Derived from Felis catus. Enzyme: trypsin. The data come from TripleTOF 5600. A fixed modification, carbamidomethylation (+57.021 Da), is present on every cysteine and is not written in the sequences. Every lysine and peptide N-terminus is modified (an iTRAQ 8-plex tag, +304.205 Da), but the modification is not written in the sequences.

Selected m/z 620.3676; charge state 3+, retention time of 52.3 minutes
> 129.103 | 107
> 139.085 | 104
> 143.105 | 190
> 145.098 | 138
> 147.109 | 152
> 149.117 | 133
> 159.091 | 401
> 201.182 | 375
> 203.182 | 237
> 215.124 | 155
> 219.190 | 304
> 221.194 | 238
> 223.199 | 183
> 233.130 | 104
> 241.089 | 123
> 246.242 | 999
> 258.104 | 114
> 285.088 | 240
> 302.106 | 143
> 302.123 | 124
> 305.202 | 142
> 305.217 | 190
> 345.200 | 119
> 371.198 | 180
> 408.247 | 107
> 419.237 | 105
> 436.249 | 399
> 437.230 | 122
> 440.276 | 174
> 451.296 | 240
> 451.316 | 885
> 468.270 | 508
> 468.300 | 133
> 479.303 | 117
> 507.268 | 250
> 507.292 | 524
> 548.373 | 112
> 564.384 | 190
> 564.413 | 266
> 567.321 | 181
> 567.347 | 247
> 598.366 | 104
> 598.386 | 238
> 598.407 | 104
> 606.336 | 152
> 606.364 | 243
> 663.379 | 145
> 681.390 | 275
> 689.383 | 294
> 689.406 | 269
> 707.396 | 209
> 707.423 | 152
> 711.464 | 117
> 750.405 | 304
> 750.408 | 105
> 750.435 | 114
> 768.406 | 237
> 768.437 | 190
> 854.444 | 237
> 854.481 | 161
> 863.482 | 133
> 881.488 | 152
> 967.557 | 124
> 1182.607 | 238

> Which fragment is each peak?
y1 451.316, y2 564.413, b1 468.270, b2 567.347, b3 681.390, b4 768.406, b5 881.488, b7 1182.607, b3-H2O 663.379, b4-H2O 750.408, b5-H2O 863.482, a1 440.276, W immonium 159.091

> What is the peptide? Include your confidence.
YVNSIWDLLK
Estimated probability: 0.99